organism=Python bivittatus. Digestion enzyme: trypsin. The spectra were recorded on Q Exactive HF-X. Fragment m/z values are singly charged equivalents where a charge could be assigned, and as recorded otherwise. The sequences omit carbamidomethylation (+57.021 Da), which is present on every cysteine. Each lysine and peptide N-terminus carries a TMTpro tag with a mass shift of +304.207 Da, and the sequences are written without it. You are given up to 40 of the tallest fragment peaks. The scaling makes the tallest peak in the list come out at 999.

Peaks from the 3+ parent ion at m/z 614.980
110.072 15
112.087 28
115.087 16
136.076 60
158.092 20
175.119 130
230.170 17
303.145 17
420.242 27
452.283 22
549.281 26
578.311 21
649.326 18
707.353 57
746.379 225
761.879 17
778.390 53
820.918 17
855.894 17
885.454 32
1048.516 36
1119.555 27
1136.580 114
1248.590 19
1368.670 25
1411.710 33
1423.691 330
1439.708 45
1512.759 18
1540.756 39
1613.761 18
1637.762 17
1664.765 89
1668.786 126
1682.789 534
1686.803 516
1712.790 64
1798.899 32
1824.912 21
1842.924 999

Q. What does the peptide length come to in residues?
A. Residue count: 14.

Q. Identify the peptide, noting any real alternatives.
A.
1. DGTEAYRPSSATQR, high

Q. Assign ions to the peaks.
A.
175.119: y1
649.326: y6
746.379: y7
1136.580: y10
1423.691: y13
420.242: b1
578.311: b3
707.353: b4
778.390: b5
549.281: b7++
1368.670: b10
1439.708: b11
1540.756: b12
158.092: y1-NH3
885.454: y8-NH3
1048.516: y9-NH3
1119.555: y10-NH3
1248.590: y11-NH3
761.879: b12-H2O++
1411.710: a11
1512.759: a12
1842.924: p
112.087: immonium R-NH3
136.076: immonium Y

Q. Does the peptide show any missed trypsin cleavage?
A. None present.